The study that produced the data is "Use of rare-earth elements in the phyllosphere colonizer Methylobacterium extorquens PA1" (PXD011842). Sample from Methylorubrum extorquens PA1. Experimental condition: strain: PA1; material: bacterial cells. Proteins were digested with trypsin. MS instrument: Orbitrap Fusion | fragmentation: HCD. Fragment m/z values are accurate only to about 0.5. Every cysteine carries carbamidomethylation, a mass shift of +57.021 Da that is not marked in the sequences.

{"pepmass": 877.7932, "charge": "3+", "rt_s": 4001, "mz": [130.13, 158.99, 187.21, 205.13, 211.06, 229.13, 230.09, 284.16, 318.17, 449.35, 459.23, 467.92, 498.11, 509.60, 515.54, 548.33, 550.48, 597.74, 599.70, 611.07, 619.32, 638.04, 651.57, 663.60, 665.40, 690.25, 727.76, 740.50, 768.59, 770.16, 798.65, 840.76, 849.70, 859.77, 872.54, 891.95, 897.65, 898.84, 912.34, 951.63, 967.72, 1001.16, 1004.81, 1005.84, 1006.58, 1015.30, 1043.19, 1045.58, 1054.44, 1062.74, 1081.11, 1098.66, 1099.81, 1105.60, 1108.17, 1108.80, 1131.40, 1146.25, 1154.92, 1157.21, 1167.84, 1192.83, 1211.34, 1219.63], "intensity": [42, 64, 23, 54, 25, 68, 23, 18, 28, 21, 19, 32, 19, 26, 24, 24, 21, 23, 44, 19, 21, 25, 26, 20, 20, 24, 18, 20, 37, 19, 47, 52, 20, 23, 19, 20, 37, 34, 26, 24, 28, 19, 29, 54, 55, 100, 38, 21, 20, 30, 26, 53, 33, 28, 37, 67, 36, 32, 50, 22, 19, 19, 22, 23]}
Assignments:
ion	m/z
y2 +DA	205.13
y3 +L	318.17
y10	1105.60
y12 +GG	1219.63
b3 +VAL	284.16
b8	798.65
b9 +V	897.65
b9^2	449.35
b12^2 +VNS	599.70
b21^2	1015.30
b22^2 +W	1108.17
y2-18	187.21
y13-18^2	665.40
imm W	158.99
Peptide call: VALKEGSLVVNSSQGGGTKDTWVLDA (confidence 90%)
Modified residues: none; Bonds covered: 10 of 25; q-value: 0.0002; Precursor neutral mass: 2630.358 Da